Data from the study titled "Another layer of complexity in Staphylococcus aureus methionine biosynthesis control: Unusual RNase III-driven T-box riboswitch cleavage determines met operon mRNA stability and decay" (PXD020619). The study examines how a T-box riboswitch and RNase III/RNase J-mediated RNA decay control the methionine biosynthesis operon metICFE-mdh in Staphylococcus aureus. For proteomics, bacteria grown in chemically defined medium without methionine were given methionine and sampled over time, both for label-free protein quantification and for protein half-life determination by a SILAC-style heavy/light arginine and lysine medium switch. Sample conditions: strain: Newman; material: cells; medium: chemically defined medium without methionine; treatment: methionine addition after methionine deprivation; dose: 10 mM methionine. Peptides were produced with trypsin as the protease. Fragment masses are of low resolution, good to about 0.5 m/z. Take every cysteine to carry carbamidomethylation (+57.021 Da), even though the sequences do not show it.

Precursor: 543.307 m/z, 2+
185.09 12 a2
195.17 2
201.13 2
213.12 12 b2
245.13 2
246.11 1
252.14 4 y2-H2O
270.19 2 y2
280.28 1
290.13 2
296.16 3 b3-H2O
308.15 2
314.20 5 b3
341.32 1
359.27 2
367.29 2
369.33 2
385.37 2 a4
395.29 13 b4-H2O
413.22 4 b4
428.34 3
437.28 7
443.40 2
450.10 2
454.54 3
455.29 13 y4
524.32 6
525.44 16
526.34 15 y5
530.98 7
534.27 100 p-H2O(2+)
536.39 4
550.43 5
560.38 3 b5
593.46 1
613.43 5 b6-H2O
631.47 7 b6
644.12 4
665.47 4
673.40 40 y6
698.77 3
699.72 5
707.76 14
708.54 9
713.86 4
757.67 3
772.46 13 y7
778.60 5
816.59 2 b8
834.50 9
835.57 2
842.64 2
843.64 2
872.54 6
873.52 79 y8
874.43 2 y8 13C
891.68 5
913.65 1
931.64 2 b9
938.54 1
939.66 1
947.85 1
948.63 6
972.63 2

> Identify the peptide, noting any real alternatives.
LVTVFAGQDK[+8.0142]
Est. probability: 99%
Other possibilities: nothing close

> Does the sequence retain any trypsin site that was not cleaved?
No.